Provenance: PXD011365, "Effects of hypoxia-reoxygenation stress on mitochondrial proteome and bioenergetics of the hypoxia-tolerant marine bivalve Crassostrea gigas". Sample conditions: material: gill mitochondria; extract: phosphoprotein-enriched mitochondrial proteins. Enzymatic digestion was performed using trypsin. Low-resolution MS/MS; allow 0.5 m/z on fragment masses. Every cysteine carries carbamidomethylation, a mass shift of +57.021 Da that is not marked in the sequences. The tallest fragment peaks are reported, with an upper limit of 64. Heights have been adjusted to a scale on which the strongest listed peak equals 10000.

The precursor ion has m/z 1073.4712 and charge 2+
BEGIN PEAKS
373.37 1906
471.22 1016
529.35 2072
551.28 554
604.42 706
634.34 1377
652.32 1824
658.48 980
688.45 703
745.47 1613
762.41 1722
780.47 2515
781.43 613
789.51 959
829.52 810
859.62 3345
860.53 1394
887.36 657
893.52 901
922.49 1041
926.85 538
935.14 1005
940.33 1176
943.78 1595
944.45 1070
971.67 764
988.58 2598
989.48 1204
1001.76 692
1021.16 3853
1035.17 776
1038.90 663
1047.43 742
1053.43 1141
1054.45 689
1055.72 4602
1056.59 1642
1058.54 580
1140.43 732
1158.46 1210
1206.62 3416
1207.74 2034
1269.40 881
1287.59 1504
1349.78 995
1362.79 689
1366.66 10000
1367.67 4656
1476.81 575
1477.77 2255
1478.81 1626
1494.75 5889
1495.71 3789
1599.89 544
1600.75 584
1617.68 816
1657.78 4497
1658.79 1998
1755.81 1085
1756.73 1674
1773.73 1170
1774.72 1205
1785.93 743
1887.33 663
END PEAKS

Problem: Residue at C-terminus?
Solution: It is lysine (K).

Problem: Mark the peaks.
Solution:
y3: 373.37
y5: 529.35
y6: 658.48
y7: 745.47
y8: 859.62
y9: 988.58
y11: 1206.62
y12: 1366.66
y13: 1494.75
y14: 1657.78
y14++: 829.52
y16: 1785.93
y16++: 893.52
y18++: 1001.76
b7: 652.32
b8: 780.47
b9: 940.33
b11: 1158.46
b12: 1287.59
b15: 1617.68
b17: 1773.73
y9-NH3: 971.67
y10-NH3: 1058.54
y13-H2O: 1476.81
y13-NH3: 1477.77
y17-H2O++: 935.14
b6-H2O: 471.22
b7-H2O: 634.34
b8-H2O: 762.41
b9-H2O: 922.49
b10-H2O: 1053.43
b11-H2O: 1140.43
b12-H2O: 1269.40
b17-NH3: 1756.73
b8 iso1: 781.43
y8 iso1: 860.53
y9 iso1: 989.48
y11 iso1: 1207.74
y12 iso1: 1367.67
y13-NH3 iso1: 1478.81
y13 iso1: 1495.71
y14 iso1: 1658.79
b17 iso1: 1774.72

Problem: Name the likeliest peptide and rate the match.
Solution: {"GSDTGAYQCMSENSEGVLLK": 0.99}

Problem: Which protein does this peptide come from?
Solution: Ig-like domain-containing protein (A0A8W8NE56), residues 394 to 413 (not unique: other genes encoding it, 3).

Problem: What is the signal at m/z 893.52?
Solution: The annotation at m/z 893.52 is y16++, which stands for the last 16 residues (GAYQCMSENSEGVLLK), charge 2+.